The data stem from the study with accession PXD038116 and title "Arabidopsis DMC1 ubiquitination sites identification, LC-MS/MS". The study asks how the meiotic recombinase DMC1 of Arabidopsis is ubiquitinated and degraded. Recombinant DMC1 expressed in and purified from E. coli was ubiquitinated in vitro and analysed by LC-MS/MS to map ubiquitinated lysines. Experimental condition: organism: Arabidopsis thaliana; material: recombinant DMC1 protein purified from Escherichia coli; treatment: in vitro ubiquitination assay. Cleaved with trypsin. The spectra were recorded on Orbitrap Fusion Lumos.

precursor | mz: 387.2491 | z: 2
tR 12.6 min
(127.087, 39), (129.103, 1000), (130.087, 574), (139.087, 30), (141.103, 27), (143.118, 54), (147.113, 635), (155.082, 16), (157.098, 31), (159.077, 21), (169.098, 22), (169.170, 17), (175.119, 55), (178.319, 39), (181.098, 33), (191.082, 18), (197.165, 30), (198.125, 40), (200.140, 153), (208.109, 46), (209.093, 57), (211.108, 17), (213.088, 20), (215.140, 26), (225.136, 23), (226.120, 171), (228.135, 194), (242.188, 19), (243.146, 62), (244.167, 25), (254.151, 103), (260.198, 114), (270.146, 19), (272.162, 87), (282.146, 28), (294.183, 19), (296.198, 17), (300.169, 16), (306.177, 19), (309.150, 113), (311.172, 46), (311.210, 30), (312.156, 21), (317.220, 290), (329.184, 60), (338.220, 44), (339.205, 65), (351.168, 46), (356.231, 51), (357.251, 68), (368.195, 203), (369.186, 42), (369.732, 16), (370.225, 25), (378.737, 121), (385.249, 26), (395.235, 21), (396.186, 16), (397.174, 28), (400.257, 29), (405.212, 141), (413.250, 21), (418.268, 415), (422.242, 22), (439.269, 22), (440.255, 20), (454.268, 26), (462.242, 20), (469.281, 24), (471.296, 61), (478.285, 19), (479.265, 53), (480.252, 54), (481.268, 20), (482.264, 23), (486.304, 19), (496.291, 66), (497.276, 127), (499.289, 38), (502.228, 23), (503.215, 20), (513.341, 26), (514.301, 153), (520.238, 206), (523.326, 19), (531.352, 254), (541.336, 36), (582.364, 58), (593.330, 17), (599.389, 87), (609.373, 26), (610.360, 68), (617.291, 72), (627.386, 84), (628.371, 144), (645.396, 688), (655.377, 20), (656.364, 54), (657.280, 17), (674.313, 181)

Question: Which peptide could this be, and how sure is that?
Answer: KNLTGIK (high, 99%)

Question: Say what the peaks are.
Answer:
129.10 y1-H2O
130.09 y1-NH3
147.11 y1
159.08 int TG
200.14 int NL-CO
215.14 int LT
225.14 b2-H2O
226.12 b2-NH3
228.14 int NL
242.19 y2-H2O
243.15 b2
254.15 int LTG-H2O
260.20 y2
272.16 int LTG
311.17 int NLT-H2O
317.22 y3
329.18 int NLT
338.22 b3-H2O
339.21 b3-NH3
356.23 b3
378.74 parent-NH3++
385.25 int LTGI
400.26 y4-H2O
418.27 y4
439.27 b4-H2O
440.26 b4-NH3
486.30 a5
496.29 b5-H2O
497.28 b5-NH3
513.34 y5-H2O
514.30 b5
531.35 y5
599.39 a6
609.37 b6-H2O
610.36 b6-NH3
627.39 b6
628.37 y6-NH3
645.40 y6

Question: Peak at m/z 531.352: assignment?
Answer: Ion: y5. m/z: 531.352. Corresponds to the last 5 residues (LTGIK), charge 1+.

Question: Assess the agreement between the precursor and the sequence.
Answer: Calculated m/z 387.2476 implies an error of +3.8 ppm.

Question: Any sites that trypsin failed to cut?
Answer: Yes, 1: after K1.

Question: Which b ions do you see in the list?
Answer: b2, b3, b5 and b6.